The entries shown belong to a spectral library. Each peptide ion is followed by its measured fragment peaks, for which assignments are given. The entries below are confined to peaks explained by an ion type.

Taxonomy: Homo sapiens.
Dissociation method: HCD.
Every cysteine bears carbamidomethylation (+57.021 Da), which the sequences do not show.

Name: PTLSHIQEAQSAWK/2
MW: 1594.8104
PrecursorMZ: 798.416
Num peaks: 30
110.072 12 imm. H
129.103 16 y1-H2O
130.087 14 y1-NH3
147.114 20 y1
159.092 80 imm. W
181.098 45 b2-H2O
199.108 24 b2
225.099 45 int. SH
294.182 13 b3-H2O
316.167 23 y2-NH3
333.192 100 y2
338.181 12 int. LSH
404.230 12 y3
491.264 19 y4
508.288 24 a5
518.275 20 b5-H2O
536.287 62 b5
599.311 16 y10++
599.807 24 y10++ iso1
649.369 24 b6
690.359 59 y6
789.913 22 parent-NH3++
819.405 24 y7
929.457 16 y8-H2O
930.441 50 y8-NH3
947.468 62 y8
977.499 17 b9
1060.543 83 y9
1197.604 24 y10
1263.649 19 b12
Assignment confidence: near certain

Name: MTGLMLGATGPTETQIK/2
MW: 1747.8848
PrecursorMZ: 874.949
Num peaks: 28
129.102 7 y1-H2O
147.113 9 y1
217.137 6 int. LM-CO
233.095 12 b2
245.131 6 int. LM
260.196 7 y2
272.106 19 b3-H2O
272.160 16 int. TGL
290.117 21 b3
302.154 12 int. GLM
375.206 32 a4
385.189 7 b4-H2O
388.257 5 y3
403.200 32 b4
489.301 21 y4
506.246 8 a5
534.241 15 b5
618.344 5 y5
619.332 7 a6
629.317 7 b6-H2O
647.326 6 b6
816.446 23 y7
974.514 43 y9
1045.554 23 y10
1084.562 10 y11-H2O
1102.573 100 y11
1215.656 49 y12
1346.697 29 y13
Assignment confidence: near certain

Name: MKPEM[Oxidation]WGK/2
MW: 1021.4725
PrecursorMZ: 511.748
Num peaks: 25
129.103 100 y1-H2O
130.088 1 y1-NH3
147.115 1 y1
199.109 1 int. PE-CO
204.136 4 y2
227.106 2 int. PE
243.118 5 b2-NH3
260.145 10 b2
350.180 5 y6-CH4SO++
374.142 7 int. PEM[Oxidation]
382.179 21 y6++
390.218 7 y3
414.229 1 y7-CH4SO++
446.227 6 y7++
473.253 5 y4-CH4SO
537.249 7 y4
560.226 4 int. PEM[Oxidation]W
602.297 2 y5-CH4SO
617.245 2 int. PEM[Oxidation]WG
666.293 4 y5
699.351 48 y6-CH4SO
745.344 3 y6-H2O
763.350 75 y6
827.447 1 y7-CH4SO
891.442 1 y7
Assignment confidence: near certain

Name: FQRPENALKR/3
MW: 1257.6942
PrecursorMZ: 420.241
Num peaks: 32
112.088 3 imm. R-NH3
120.082 100 imm. F
157.110 2 y1-H2O
175.120 32 y1
208.656 3 y3++
244.173 3 y4++
259.111 3 b2-NH3
276.139 3 b2
285.168 2 int. QR
301.195 3 y5++
303.216 17 y2
382.222 4 int. QRP
386.695 6 b6++
414.243 3 y7++
414.570 5 parent-NH3+++
414.903 5 parent-NH3+++ iso1
416.301 19 y3
432.237 4 b3
483.282 3 y8-H2O++
483.785 14 y8-NH3++
484.284 15 y8-NH3++ iso1
487.341 15 y4
492.294 36 y8++
511.267 13 int. QRPE
547.320 5 y9-H2O++
547.813 44 y9-NH3++
556.326 61 y9++
556.825 63 y9++ iso1
601.378 6 y5
658.342 12 b5
772.382 14 b6
827.474 6 y7
Assignment confidence: near certain

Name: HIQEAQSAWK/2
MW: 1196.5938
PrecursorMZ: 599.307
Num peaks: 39
110.072 54 imm. H
129.103 8 y1-H2O
130.087 10 y1-NH3
147.114 11 y1
159.092 27 imm. W
200.104 4 int. AQ
223.156 100 a2
242.151 2 int. IQ
251.151 52 b2
258.110 3 int. QE
311.138 3 int. QEA-H2O
315.183 3 y2-H2O
316.166 6 y2-NH3
329.146 7 int. QEA
333.193 21 y2
361.200 23 b3-H2O
379.211 3 b3
388.689 8 b7-H2O++
404.230 6 y3
457.206 3 int. QEAQ
465.230 2 y8-H2O++
491.265 12 y4
508.256 7 b4
579.294 8 b5
602.300 3 y5-NH3
619.321 3 y5
690.359 12 y6
707.351 6 b6
776.374 7 b7-H2O
794.379 4 b7
819.403 12 y7
837.428 2 a8
847.409 8 b8-H2O
865.420 13 b8
929.454 12 y8-H2O
930.438 36 y8-NH3
947.463 29 y8
1051.504 3 b9
1060.547 15 y9
Assignment confidence: near certain